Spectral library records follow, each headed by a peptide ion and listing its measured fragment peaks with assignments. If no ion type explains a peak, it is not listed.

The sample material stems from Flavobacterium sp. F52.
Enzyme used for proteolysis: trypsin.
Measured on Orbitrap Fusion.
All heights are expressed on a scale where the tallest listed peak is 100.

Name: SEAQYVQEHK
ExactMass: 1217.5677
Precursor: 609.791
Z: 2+
|ProductMz|norm. int.|annotation|
|-----|-----|-----|
|217.085|13|b2|
|284.174|17|y2|
|288.119|11|b3|
|413.216|11|y3|
|457.230|16|y7-H2O++|
|457.721|14|y7-NH3++|
|501.748|10|y8++|
|523.262|5|y4-H2O|
|524.240|12|y4-NH3|
|541.274|35|y4|
|557.269|11|y9-H2O++|
|566.275|11|y9++|
|579.235|14|b5|
|600.783|19|prec-H2O++|
|601.285|24|prec-NH3++|
|623.327|6|y5-NH3|
|640.338|36|y5|
|785.387|7|y6-H2O|
|803.401|100|y6|
|913.457|7|y7-H2O|
|914.436|16|y7-NH3|
|931.464|13|y7|
|1002.502|25|y8|
Confidence: 99%